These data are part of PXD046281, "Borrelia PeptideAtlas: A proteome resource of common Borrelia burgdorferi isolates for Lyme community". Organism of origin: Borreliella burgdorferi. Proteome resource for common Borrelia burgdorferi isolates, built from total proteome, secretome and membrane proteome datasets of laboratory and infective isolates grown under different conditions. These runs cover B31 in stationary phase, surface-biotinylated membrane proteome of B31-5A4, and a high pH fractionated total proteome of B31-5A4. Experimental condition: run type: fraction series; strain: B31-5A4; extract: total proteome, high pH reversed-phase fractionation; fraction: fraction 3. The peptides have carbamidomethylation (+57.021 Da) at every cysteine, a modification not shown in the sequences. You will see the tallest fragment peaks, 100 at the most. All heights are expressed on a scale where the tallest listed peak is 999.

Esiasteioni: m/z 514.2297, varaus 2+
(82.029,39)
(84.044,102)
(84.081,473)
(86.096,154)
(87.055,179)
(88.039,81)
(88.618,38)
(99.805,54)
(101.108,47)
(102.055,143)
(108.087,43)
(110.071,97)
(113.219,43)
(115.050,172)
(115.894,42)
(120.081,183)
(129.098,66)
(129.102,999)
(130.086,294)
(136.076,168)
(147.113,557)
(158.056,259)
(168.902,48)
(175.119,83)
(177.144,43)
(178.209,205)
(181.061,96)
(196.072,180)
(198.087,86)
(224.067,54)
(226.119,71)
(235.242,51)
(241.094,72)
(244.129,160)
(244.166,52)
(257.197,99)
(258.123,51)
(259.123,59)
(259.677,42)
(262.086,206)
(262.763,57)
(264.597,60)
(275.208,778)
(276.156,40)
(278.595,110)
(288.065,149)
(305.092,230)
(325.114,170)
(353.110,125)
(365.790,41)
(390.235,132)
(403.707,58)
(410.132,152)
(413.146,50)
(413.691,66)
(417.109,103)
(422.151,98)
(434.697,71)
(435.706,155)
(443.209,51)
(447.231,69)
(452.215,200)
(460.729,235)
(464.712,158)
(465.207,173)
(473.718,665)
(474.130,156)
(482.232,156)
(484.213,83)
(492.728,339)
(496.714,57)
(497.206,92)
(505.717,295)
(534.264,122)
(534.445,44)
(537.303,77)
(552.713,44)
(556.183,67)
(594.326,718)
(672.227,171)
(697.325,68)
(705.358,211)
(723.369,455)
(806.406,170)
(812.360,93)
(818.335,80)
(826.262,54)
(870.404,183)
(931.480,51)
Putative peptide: [Acetyl]-NM[Oxidation]EGFDKK with an M+1 precursor
How sure: low, 50%
Alternatives: [Acetyl]-N[Deamidated]M[Oxidation]EGFDKK (low, 40%)
The 1 Da shift has two readings: isotope or deamidation.
Peak assignments under the best match: y1-H2O 129.10, y2 275.21, y5 594.33, y1 147.11, imm(K-NH3) 84.08, y6 723.37, y1-NH3 130.09, y6-H2O 705.36, y7 870.40, imm(F) 120.08, imm(N) 87.06, y7-CH4SO 806.41, y7 2+ 435.71, imm(E) 102.06, y3 390.24, imm(E-H2O) 84.04, y2-H2O 257.20, imm(D) 88.04, y4 537.30, y7-CH4SO 2+ 403.71, imm(K) 101.11